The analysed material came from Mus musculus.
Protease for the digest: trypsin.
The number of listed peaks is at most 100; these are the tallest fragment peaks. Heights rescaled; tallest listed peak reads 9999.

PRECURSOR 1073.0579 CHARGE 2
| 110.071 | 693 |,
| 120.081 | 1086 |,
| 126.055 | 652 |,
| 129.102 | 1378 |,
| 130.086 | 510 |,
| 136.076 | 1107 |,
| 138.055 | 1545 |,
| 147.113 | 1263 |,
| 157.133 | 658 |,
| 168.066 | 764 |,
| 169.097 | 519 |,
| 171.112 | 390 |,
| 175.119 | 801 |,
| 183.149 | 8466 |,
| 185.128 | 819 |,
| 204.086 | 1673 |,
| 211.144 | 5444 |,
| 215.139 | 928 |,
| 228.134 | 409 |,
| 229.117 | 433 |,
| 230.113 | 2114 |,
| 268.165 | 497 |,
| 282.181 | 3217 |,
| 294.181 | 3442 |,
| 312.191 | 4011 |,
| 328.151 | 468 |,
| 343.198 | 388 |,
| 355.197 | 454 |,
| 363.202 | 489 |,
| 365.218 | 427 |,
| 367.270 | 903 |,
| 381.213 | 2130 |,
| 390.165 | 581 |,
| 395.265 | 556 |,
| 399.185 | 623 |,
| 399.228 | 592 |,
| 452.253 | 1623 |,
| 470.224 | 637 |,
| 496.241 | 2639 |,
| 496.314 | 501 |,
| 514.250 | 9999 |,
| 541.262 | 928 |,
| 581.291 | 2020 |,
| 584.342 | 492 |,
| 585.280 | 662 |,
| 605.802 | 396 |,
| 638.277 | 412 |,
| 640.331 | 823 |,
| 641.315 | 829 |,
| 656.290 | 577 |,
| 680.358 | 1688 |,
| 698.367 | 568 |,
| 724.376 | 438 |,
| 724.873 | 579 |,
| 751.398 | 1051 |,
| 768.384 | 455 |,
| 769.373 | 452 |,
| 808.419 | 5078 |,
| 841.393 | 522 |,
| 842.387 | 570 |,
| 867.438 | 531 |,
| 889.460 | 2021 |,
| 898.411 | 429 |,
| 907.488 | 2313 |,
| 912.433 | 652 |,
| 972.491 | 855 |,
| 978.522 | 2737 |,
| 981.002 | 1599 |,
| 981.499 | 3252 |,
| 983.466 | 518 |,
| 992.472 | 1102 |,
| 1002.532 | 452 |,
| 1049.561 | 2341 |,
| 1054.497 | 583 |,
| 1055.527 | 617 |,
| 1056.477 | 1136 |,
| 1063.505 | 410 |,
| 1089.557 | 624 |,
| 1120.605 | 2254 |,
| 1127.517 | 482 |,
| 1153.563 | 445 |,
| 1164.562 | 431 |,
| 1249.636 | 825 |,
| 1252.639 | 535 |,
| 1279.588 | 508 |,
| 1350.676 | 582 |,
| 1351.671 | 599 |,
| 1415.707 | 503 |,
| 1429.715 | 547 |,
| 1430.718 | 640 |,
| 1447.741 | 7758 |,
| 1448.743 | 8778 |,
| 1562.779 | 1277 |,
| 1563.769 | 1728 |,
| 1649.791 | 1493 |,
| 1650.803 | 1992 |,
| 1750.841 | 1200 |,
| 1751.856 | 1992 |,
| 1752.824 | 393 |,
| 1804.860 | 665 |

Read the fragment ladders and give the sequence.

From precursor m/z 1073.0579 and charge 2+, the neutral mass comes to 2144.101 Da.

From the C-terminus, the y series, with water plus one proton (19.018) as its origin:
y1 147.113: +128.095 = K
y2 294.181: +147.068 = F
y3 381.213: +87.032 = S
y4 452.253: +71.040 = A
y5 581.291: +129.038 = E
y6 680.358: +99.067 = V
y7 751.398: +71.040 = A
y8 808.419: +57.021 = G
y9 907.488: +99.069 = V
y10 978.522: +71.034 = A
y11 1049.561: +71.039 = A
y12 1120.605: +71.044 = A
y13 1249.636: +129.031 = E
y14 1350.676: +101.040 = T
y15 1447.741: +97.065 = P
y16 1562.779: +115.038 = D
y17 1649.791: +87.012 = S
y18 1750.841: +101.050 = T
From: last y ion; to: whole peptide (MH+); difference: 394.27 = residues left unassigned

b series (read from the N-terminus; start 1.007, a proton):
b2 185.128: +184.121 = possibly A + L/I
b3 282.181: +97.053 = P
b4 395.265: +113.084 = L/I
b5 496.314: +101.049 = T
b7 698.367: +202.053 = possibly D + S

The steps fix [184.121]PLTSDPTEAAAVGAVEASFK, where a mass stands for residues that they leave open. Leu and Ile weigh the same, so both are written L.

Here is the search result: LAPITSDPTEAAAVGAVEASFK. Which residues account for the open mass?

LA accounts for the 184.121 gap (calc. 184.121).
Whole peptide: calculated 2144.100 Da, measured 2144.101.

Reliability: 0.99
Fragment ions: {"147.11": "y1", "294.18": "y2", "381.21": "y3", "452.25": "y4", "581.29": "y5", "680.36": "y6", "751.40": "y7", "808.42": "y8", "907.49": "y9", "978.52": "y10", "1049.56": "y11", "1120.61": "y12", "1249.64": "y13", "1350.68": "y14", "1447.74": "y15", "724.38": "y15^2", "1562.78": "y16", "1649.79": "y17", "1750.84": "y18", "981.00": "y20^2", "185.13": "b2", "282.18": "b3", "395.27": "b4", "496.31": "b5", "698.37": "b7", "129.10": "y1-H2O", "130.09": "y1-NH3", "363.20": "y3-H2O", "1429.72": "y15-H2O", "1430.72": "y15-NH3", "972.49": "y20-NH3^2", "157.13": "a2", "367.27": "a4", "228.13": "internal-AVG", "312.19": "internal-PIT", "328.15": "internal-PTE", "399.19": "internal-PTEA", "470.22": "internal-PTEAA", "514.25": "internal-PITSD", "541.26": "internal-PTEAAA", "120.08": "Imm-F", "724.87": "y15^2 13C", "981.50": "y20^2 13C", "1351.67": "y14 13C", "1448.74": "y15 13C", "1650.80": "y17 13C", "1751.86": "y18 13C"}
Probable co-eluting peptide: TQLPYEYYSLPFC[+57.0215]QPIK (2+), giving b2 230.11, b3 343.20, y7 889.46, y10 1252.64, y11 1415.71, y14 1804.86